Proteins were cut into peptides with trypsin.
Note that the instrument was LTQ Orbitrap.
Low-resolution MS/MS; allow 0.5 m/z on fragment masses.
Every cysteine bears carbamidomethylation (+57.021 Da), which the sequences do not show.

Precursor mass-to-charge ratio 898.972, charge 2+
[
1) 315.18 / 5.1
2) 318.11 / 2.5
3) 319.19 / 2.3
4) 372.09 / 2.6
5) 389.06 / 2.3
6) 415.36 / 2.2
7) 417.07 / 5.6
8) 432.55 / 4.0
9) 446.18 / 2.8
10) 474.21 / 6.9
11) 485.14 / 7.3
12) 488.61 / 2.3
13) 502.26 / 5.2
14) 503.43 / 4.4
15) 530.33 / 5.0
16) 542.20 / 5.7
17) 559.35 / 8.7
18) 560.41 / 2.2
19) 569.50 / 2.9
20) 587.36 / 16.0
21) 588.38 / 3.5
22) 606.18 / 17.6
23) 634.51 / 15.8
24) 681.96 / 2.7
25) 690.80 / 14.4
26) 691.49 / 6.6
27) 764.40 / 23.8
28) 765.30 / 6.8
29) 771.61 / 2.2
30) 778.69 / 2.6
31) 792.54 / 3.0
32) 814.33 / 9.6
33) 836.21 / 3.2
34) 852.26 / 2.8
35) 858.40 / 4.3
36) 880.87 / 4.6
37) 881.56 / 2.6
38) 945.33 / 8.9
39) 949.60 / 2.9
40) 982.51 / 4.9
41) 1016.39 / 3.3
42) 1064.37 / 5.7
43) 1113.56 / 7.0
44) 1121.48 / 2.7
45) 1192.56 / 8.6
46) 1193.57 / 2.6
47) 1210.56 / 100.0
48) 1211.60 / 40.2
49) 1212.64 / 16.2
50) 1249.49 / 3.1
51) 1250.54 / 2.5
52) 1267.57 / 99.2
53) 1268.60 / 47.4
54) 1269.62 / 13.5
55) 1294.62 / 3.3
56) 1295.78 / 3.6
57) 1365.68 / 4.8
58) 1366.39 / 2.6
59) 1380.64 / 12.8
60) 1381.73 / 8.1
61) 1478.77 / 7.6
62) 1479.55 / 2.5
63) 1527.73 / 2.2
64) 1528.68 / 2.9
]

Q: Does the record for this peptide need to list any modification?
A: None to report.

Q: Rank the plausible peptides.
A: GIVFLGPPASSMHALGDK (confidence 0.99)

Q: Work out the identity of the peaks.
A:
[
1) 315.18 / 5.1 unassigned
2) 318.11 / 2.5 unassigned
3) 319.19 / 2.3 unassigned
4) 372.09 / 2.6 unassigned
5) 389.06 / 2.3 unassigned
6) 415.36 / 2.2 unassigned
7) 417.07 / 5.6 unassigned
8) 432.55 / 4.0 unassigned
9) 446.18 / 2.8 unassigned
10) 474.21 / 6.9 unassigned
11) 485.14 / 7.3 unassigned
12) 488.61 / 2.3 unassigned
13) 502.26 / 5.2 a(5)
14) 503.43 / 4.4 unassigned
15) 530.33 / 5.0 b(5)
16) 542.20 / 5.7 unassigned
17) 559.35 / 8.7 a(6)
18) 560.41 / 2.2 unassigned
19) 569.50 / 2.9 unassigned
20) 587.36 / 16.0 b(6)
21) 588.38 / 3.5 b(6) isotope
22) 606.18 / 17.6 y(12)^2+
23) 634.51 / 15.8 y(13)^2+
24) 681.96 / 2.7 unassigned
25) 690.80 / 14.4 y(14)^2+
26) 691.49 / 6.6 unassigned
27) 764.40 / 23.8 y(15)^2+ or b(8)-NH3
28) 765.30 / 6.8 unassigned
29) 771.61 / 2.2 unassigned
30) 778.69 / 2.6 unassigned
31) 792.54 / 3.0 unassigned
32) 814.33 / 9.6 y(16)^2+
33) 836.21 / 3.2 unassigned
34) 852.26 / 2.8 unassigned
35) 858.40 / 4.3 y(8)
36) 880.87 / 4.6 unassigned
37) 881.56 / 2.6 unassigned
38) 945.33 / 8.9 y(9)
39) 949.60 / 2.9 unassigned
40) 982.51 / 4.9 unassigned
41) 1016.39 / 3.3 y(10)
42) 1064.37 / 5.7 unassigned
43) 1113.56 / 7.0 y(11)
44) 1121.48 / 2.7 unassigned
45) 1192.56 / 8.6 y(12)-H2O
46) 1193.57 / 2.6 unassigned
47) 1210.56 / 100.0 y(12)
48) 1211.60 / 40.2 y(12) isotope
49) 1212.64 / 16.2 unassigned
50) 1249.49 / 3.1 y(13)-H2O
51) 1250.54 / 2.5 unassigned
52) 1267.57 / 99.2 y(13)
53) 1268.60 / 47.4 y(13) isotope
54) 1269.62 / 13.5 unassigned
55) 1294.62 / 3.3 b(13)
56) 1295.78 / 3.6 unassigned
57) 1365.68 / 4.8 b(14)
58) 1366.39 / 2.6 unassigned
59) 1380.64 / 12.8 y(14)
60) 1381.73 / 8.1 y(14) isotope
61) 1478.77 / 7.6 b(15)
62) 1479.55 / 2.5 unassigned
63) 1527.73 / 2.2 y(15)
64) 1528.68 / 2.9 unassigned
]

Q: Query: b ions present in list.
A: b5, b6, b13, b14 and b15.

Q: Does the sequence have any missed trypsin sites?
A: None were missed.

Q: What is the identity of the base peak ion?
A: m/z 1210.56 is assigned as y(12), that is, the last 12 residues (PPASSMHALGDK), charge 1+.